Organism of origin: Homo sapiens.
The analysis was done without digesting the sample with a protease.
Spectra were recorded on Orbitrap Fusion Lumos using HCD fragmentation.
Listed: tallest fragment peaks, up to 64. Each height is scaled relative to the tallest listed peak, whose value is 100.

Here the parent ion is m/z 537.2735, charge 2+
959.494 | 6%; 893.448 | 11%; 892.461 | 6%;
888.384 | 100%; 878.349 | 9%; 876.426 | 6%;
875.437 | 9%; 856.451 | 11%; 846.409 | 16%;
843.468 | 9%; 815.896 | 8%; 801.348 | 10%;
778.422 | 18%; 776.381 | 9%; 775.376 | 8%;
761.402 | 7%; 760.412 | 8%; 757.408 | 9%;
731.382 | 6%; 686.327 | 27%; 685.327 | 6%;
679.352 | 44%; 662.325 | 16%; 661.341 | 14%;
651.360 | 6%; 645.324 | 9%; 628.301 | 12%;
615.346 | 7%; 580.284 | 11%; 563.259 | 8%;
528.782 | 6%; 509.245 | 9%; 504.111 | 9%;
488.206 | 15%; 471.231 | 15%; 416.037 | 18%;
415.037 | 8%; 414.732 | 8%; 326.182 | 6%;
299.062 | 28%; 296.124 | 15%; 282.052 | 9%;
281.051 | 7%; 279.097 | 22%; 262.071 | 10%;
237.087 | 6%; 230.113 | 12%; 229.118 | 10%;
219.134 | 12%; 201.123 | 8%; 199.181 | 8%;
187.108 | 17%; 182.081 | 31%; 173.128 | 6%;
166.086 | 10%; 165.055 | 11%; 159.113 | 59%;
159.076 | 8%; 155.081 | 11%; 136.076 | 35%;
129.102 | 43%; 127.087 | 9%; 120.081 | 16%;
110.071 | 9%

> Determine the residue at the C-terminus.
Y, that is, tyrosine.

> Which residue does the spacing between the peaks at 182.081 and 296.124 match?
gap=114.043; residue=asparagine (N); residue mass=114.043

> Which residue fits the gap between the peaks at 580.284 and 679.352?
The residue mass of valine (V) is 99.068, which matches the gap of 99.068.

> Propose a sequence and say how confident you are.
  QLHSNVVNY: confident, 99%

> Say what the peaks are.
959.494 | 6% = n/a; 893.448 | 11% = n/a; 892.461 | 6% = b8;
888.384 | 100% = n/a; 878.349 | 9% = n/a; 876.426 | 6% = n/a;
875.437 | 9% = b8-NH3; 856.451 | 11% = n/a; 846.409 | 16% = n/a;
843.468 | 9% = n/a; 815.896 | 8% = n/a; 801.348 | 10% = n/a;
778.422 | 18% = b7; 776.381 | 9% = n/a; 775.376 | 8% = n/a;
761.402 | 7% = n/a; 760.412 | 8% = b7-H2O; 757.408 | 9% = n/a;
731.382 | 6% = n/a; 686.327 | 27% = n/a; 685.327 | 6% = n/a;
679.352 | 44% = b6; 662.325 | 16% = b6-NH3; 661.341 | 14% = b6-H2O;
651.360 | 6% = a6; 645.324 | 9% = n/a; 628.301 | 12% = n/a;
615.346 | 7% = n/a; 580.284 | 11% = b5; 563.259 | 8% = b5-NH3;
528.782 | 6% = n/a; 509.245 | 9% = n/a; 504.111 | 9% = n/a;
488.206 | 15% = n/a; 471.231 | 15% = n/a; 416.037 | 18% = n/a;
415.037 | 8% = n/a; 414.732 | 8% = n/a; 326.182 | 6% = n/a;
299.062 | 28% = n/a; 296.124 | 15% = y2; 282.052 | 9% = n/a;
281.051 | 7% = n/a; 279.097 | 22% = y2-NH3; 262.071 | 10% = n/a;
237.087 | 6% = n/a; 230.113 | 12% = n/a; 229.118 | 10% = n/a;
219.134 | 12% = n/a; 201.123 | 8% = n/a; 199.181 | 8% = n/a;
187.108 | 17% = n/a; 182.081 | 31% = y1; 173.128 | 6% = n/a;
166.086 | 10% = n/a; 165.055 | 11% = n/a; 159.113 | 59% = n/a;
159.076 | 8% = n/a; 155.081 | 11% = n/a; 136.076 | 35% = Imm-Y;
129.102 | 43% = n/a; 127.087 | 9% = n/a; 120.081 | 16% = n/a;
110.071 | 9% = Imm-H